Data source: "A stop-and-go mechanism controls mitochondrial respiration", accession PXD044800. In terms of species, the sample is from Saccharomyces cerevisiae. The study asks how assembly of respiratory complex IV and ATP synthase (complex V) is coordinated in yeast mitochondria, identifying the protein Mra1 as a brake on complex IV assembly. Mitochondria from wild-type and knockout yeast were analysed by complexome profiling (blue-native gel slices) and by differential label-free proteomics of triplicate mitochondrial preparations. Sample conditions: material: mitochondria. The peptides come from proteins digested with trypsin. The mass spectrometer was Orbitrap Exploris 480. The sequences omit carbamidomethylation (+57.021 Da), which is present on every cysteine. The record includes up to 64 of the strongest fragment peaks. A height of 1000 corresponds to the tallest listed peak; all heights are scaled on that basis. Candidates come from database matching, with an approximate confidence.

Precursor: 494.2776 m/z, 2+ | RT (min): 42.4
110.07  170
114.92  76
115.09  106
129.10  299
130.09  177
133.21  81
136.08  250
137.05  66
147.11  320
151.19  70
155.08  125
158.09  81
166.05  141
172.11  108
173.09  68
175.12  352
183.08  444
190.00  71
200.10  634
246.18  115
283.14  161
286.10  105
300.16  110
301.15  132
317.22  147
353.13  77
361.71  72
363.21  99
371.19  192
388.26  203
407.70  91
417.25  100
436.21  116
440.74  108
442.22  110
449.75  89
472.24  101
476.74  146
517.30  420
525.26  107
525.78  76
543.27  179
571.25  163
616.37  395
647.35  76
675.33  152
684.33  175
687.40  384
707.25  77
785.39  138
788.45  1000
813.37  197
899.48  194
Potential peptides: {"AQTAVEAAVK": "near certain"}
Formula: C42H74N12O15 | Monoisotopic mass: 986.5397 Da | Precursor mass error: +1.0 ppm | Matched intensity: 58% | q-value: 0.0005 | Organism: Saccharomyces cerevisiae
Peak annotations: 788.45: y8 | 200.10: b2 | 183.08: b2-17 | 517.30: y5 | 616.37: y6 | 687.40: y7 | 147.11: y1 | 129.10: y1-18 | 388.26: y4 | 899.48: y9-17 | 371.19: internal AVEA | 130.09: y1-17 | 283.14: b3-18 | 317.22: y3 | 301.15: b3 | 155.08: internal TA-18 | 246.18: y2 | 172.11: a2 | 449.75: y9-18^2 | 173.09: internal TA